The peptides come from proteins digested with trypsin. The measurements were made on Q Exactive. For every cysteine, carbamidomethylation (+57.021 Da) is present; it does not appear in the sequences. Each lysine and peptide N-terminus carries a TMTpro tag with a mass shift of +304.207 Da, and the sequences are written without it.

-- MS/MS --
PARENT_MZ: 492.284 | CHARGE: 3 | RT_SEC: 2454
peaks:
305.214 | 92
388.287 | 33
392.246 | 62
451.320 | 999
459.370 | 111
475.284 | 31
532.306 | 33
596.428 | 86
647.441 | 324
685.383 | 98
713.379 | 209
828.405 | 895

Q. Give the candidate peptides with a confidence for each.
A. {"STGYDPVK": "98%"}

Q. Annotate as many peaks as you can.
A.
451.320,y1
828.405,b5
647.441,y3
713.379,b4
685.383,a4
305.214,tag ion
392.246,b1
532.306,b3-H2O
475.284,b2-H2O